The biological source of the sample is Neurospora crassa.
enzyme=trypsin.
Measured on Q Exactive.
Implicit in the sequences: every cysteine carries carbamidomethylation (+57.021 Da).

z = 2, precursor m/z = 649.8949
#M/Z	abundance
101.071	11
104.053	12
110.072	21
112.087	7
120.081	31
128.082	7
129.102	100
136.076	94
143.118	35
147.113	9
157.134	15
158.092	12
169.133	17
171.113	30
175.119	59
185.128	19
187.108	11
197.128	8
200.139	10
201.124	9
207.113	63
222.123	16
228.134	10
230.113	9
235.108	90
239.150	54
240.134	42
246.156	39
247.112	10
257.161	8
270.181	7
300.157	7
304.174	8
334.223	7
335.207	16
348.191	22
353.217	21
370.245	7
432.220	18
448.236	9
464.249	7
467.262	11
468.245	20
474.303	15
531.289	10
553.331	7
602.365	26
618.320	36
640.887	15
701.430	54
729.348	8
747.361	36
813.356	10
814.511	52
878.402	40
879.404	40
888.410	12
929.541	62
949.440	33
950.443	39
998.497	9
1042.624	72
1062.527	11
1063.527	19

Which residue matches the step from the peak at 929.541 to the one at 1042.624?
The gap is 113.083, which matches leucine or isoleucine (L/I), residue mass 113.084.

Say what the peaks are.
101.071 a1
112.087 R-NH3 immonium
158.092 y1-NH3
175.119 y1
239.150 b2-H2O
240.134 b2-NH3
257.161 b2
353.217 b3-NH3
370.245 b3
467.262 b4-H2O
468.245 b4-NH3
474.303 y4
602.365 y5
640.887 precursor-H2O^2
701.430 y6
814.511 y7
929.541 y8
1042.624 y9

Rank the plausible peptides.
QKLDIVQTVVR
ID confidence: 0.99

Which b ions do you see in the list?
b2 and b3.

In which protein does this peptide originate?
DNA-directed RNA polymerase subunit (NCU05251, Q7S892), residues 60 to 70.

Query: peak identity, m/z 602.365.
m/z 602.365, ion y5, the last 5 residues (QTVVR), charge 1+.